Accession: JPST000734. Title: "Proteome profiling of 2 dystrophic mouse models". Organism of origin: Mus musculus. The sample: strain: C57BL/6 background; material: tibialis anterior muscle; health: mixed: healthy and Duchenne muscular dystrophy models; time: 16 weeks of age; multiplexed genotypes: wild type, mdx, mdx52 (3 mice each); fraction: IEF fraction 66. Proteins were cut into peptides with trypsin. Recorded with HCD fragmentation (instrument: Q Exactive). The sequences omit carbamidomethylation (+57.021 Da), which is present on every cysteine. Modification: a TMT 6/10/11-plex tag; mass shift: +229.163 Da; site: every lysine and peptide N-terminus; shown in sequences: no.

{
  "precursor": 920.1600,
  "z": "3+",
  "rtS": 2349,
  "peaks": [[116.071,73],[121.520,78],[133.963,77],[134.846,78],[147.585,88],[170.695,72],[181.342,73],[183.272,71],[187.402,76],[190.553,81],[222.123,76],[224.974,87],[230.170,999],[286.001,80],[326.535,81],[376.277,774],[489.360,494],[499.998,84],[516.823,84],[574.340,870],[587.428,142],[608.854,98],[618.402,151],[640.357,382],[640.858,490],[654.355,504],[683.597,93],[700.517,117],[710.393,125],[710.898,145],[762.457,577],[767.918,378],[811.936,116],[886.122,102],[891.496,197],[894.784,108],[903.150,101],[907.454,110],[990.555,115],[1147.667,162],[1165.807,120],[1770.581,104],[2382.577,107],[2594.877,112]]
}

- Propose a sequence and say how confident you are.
  KISSASDCINSM(ox)VEGSELK
Certainty: 99%

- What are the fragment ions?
  y1 at 376.277 | y2 at 489.360 | y3 at 618.402 | y5 at 762.457 | y6 at 891.496 | y7 at 990.555 | b1 at 587.428 | b2 at 700.517 | b6^2 at 516.823 | b7 at 1147.667 | b7^2 at 574.340 | b8^2 at 654.355 | b9^2 at 710.898 | b10^2 at 767.918 | tag ion at 230.170

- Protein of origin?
  Inactive phospholipase C-like protein 2 (Plcl2, Q8K394), residues 133 to 151.

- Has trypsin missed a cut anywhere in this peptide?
  1, on the C-terminal side of K1.

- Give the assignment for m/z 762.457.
  Identity of m/z 762.457: y5 - the last 5 residues (GSELK), charge 1+.